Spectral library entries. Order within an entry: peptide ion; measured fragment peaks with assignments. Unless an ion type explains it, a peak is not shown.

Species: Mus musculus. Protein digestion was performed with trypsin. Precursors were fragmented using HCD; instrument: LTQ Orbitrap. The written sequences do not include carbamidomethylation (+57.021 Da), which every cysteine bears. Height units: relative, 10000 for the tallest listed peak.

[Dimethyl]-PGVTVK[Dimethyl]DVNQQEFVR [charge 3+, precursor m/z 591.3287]
120.0808 833 Imm-F
155.1180 948 a2
158.0925 461 y1-17
175.1191 4250 y1
183.1130 1366 b2
240.1347 693 int. GVT-18
257.1605 604 y2-17
258.1443 1345 int. GVT
319.7151 662 b6^2
377.2291 4607 b7^2
383.2311 549 b4
421.2563 1799 y3
426.7620 463 b8^2
483.7853 1288 b9^2
547.8142 1290 b10^2
550.2991 1182 y4
585.6543 1412 precursor-17^3
611.8455 1049 b11^2
645.8452 1174 y10^2
667.8535 509 b12-17^2
676.3646 1342 b12^2
678.3584 1486 y5
695.3800 796 y11^2
745.9032 2166 y12^2
753.4484 779 b7
786.9211 482 y13-17^2
789.3943 732 y6-17
795.4376 1105 y13^2
795.9363 1436 y13^2 M+1
806.4182 1519 y6
815.4384 2386 y14-17^2
823.9481 10000 y14^2
920.4600 2554 y7
966.5658 462 b9
1019.5276 2316 y8
1117.5348 671 y9-17
1134.5540 3225 y9
1290.6801 1823 y10
ID confidence: 0.90

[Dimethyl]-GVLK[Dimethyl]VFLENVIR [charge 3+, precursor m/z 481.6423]
120.0797 3168 Imm-F
157.1330 1612 a2
158.0916 1931 y1-17
175.1191 10000 y1
185.1274 1507 b2
271.1761 1501 y2-17
288.2032 1812 y2
350.7420 1434 b6^2
360.2314 1556 int. VFL
369.2852 1926 int. VLK[Dimethyl]
454.3391 2609 b4
468.3585 1445 int. VLK[Dimethyl]V
501.3106 4198 y4
553.4097 2466 b5
573.3555 2674 y9^2
629.8995 3540 y10^2
630.3611 3489 y5
679.4326 8174 y11^2
700.4765 3287 b6
743.4402 2434 y6
890.5046 4306 y7
989.5817 3226 y8
ID confidence: 0.90